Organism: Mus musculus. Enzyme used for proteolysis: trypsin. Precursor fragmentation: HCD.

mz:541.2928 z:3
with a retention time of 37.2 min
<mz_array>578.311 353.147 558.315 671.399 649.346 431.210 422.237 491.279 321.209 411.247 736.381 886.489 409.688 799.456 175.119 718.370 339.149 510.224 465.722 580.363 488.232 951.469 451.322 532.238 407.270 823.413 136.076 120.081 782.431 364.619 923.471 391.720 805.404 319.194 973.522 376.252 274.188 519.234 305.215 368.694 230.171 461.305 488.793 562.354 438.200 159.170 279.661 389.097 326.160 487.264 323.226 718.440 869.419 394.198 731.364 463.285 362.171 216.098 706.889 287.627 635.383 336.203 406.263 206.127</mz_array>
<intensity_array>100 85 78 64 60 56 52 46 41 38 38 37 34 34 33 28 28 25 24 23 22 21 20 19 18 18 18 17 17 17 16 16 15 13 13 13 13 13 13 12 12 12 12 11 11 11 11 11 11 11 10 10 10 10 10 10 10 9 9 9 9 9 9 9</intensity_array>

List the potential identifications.
(tmtpro)-ASDASSQLFHVR (0.99)

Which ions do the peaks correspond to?
120.081	imm F
175.119	y1
206.127	y3++
216.098	SQ internal
274.188	y2
279.661	y4++
305.215	tag ion
336.203	y5++
376.252	b1
391.720	y6-NH3++
411.247	y3
463.285	b2
487.264	y8++
558.315	y4
578.311	b3
649.346	b4
671.399	y5
718.370	b5-H2O
736.381	b5
782.431	y6-NH3
799.456	y6
805.404	b6-H2O
823.413	b6
886.489	y7
923.471	a7
951.469	b7
973.522	y8